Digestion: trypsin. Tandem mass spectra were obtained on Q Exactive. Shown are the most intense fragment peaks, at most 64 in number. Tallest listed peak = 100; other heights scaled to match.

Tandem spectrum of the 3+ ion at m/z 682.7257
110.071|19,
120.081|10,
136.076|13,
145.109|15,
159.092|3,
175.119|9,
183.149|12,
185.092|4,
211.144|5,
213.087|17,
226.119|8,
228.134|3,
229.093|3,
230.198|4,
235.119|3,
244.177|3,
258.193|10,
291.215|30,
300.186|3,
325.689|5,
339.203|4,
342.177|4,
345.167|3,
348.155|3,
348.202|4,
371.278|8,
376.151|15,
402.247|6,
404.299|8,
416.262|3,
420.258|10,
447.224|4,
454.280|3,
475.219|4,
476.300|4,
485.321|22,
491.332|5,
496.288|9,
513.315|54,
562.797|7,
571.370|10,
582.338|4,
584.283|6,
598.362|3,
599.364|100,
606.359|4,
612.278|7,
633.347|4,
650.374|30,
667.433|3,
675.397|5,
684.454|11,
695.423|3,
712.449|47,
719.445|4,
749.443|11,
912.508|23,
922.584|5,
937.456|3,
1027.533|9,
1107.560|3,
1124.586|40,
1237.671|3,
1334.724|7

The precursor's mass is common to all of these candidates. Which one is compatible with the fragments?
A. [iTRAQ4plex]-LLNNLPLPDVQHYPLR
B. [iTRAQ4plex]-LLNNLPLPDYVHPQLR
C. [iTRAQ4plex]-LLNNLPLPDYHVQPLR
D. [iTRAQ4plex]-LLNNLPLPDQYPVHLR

Answer: B
Ion types: b and y; matched: 13 for A, 18 for B, 15 for C and 13 for D.

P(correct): 99%
Peaks accounted for:
- 110.071: imm. H
- 136.076: imm. Y
- 145.109: tag ion
- 175.119: y1
- 183.149: internal LP-CO
- 185.092: internal PD-CO
- 211.144: internal LP
- 213.087: internal PD
- 226.119: internal PQ
- 228.134: internal LN
- 229.093: internal NN
- 230.198: a1
- 235.119: internal HP
- 258.193: b1
- 325.689: y5^2
- 339.203: internal PQL
- 342.177: internal LNN
- 371.278: b2
- 376.151: internal PDY
- 416.262: y3
- 475.219: internal PDYV
- 485.321: b3
- 496.288: y4-NH3
- 513.315: y4
- 562.797: y9^2
- 571.370: a4
- 582.338: b4-NH3
- 599.364: b4
- 612.278: internal PDYVH
- 633.347: y5-NH3
- 650.374: y5
- 684.454: a5
- 695.423: b5-NH3
- 712.449: b5
- 749.443: y6
- 912.508: y7
- 922.584: b7
- 1027.533: y8
- 1107.560: y9-NH3
- 1124.586: y9
- 1237.671: y10
- 1334.724: y11